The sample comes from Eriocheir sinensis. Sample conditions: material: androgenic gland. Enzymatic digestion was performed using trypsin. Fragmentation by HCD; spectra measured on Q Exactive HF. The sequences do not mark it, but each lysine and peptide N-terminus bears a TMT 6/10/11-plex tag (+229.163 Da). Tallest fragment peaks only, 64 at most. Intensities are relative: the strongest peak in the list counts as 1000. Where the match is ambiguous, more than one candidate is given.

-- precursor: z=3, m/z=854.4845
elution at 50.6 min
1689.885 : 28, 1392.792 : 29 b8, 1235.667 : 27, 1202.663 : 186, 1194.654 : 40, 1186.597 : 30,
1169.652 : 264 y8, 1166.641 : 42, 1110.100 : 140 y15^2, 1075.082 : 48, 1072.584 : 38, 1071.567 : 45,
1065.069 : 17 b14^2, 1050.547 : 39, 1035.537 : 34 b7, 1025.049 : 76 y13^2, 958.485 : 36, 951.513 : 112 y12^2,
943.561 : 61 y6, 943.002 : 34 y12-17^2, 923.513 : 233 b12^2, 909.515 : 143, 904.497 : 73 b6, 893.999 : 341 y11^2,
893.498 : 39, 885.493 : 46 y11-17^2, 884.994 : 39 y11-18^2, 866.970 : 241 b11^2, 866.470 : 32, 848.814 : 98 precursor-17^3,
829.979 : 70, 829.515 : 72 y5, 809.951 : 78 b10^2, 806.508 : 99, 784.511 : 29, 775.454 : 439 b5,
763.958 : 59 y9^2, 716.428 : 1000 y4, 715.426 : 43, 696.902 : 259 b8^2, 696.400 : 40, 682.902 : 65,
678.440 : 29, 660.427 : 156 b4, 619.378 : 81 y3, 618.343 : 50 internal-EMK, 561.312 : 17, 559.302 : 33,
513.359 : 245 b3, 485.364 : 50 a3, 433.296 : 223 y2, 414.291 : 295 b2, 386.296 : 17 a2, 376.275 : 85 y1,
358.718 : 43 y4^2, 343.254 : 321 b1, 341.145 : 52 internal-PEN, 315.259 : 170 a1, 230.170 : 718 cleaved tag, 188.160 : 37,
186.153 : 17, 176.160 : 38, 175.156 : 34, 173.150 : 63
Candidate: IAVFN[Deamidated]EMKPENIPWGK
Posterior probability: 99%
Mods: deamidation on N5
Formula: C111[13C]12H192N23[15N]3O30S
Calculated mass: 2560.4332 Da
Precursor mass error: -0.6 ppm
Protein match: Glyceraldehyde-3-phosphate dehydrogenase (D7RF64)
Position in protein: 71-86
Neutral mass: 2560.432 Da
Order taken from the database: P9-E10